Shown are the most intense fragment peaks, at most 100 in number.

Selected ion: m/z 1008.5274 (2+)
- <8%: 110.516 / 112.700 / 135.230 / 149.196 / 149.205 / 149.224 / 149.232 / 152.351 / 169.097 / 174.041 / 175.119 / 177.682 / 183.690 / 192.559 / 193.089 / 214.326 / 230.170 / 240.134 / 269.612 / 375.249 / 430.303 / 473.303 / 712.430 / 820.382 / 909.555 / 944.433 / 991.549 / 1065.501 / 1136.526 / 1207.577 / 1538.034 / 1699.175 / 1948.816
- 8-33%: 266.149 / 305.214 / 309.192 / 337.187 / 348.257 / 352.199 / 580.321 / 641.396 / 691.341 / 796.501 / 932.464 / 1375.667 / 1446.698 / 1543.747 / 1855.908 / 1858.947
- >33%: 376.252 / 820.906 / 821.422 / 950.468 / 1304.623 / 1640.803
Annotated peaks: 169.097: PA internal; 175.119: y1; 240.134: PAA internal; 266.149: PPA internal; 305.214: intact tag; 337.187: PPAA internal; 348.257: a1; 352.199: y3-NH3; 376.252: b1; 473.303: b2; 580.321: y6; 641.396: b4; 712.430: b5; 820.906: y18²⁺; 821.422: y9; 932.464: y10-H2O; 950.468: y10; 1065.501: y11; 1136.526: y12; 1207.577: y13; 1304.623: y14; 1375.667: y15; 1446.698: y16; 1543.747: y17; 1640.803: y18
Call: [TMTpro]-APPAAPAADEPGSPGGPPR (very high, 99%)
PTMs: a TMTpro tag on the N-terminus
Chemical formula: C82[13C]7H139N23[15N]2O28
Monoisotopic mass: 2015.0397 Da
Backbone bonds with an ion: 12 of 18
Protein match: Isoform 2 of NHS-like protein 3 (Nhsl3, A2A7S8-2)
Location: 5-23
Species: Mus musculus
Precursor neutral mass: 2015.040 Da

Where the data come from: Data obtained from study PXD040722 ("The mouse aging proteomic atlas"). The sample material stems from Mus musculus. Recorded for this sample: strain: C57BL/6J; genotype: wild type; mixed in run: ages 6, 15, 24 and 30 months. Digestion protease: trypsin. Spectrometer: Orbitrap Fusion Lumos.